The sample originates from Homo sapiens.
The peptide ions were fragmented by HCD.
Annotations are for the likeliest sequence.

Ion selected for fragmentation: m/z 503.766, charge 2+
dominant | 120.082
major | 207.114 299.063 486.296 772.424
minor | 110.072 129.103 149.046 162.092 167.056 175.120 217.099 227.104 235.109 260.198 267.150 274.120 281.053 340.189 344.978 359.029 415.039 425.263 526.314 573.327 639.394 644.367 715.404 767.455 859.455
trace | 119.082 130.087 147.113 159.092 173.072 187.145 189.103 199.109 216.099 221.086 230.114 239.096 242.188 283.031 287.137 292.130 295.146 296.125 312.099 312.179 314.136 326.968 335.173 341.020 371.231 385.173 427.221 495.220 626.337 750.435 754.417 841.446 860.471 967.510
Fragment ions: 120.082 F immonium; 129.103 y1-H2O; 130.087 y1-NH3; 147.113 y1; 199.109 PE-CO internal; 207.114 a2; 216.099 SGA internal; 217.099 b2-H2O; 227.104 PE internal; 230.114 AAS internal; 235.109 b2; 242.188 y2-H2O; 260.198 y2; 274.120 b3-H2O; 287.137 SGAA internal; 292.130 b3; 296.125 SPE-H2O internal; 314.136 SPE internal; 340.189 PEL internal; 371.231 y3-H2O; 385.173 ASPE internal; 427.221 SPEL internal; 486.296 y4; 573.327 y5; 644.367 y6; 715.404 y7; 754.417 y8-H2O; 772.424 y8; 841.446 y9-H2O; 859.455 y9
Likeliest peptide: FSGAASPELK [99%]
Mods: none
Formula: C45H71N11O15
Share of listed intensity explained: 59%
Backbone bonds with an ion: 8 of 9
Protein's organism: Homo sapiens
Order not fixed by the main ion series: P7-E8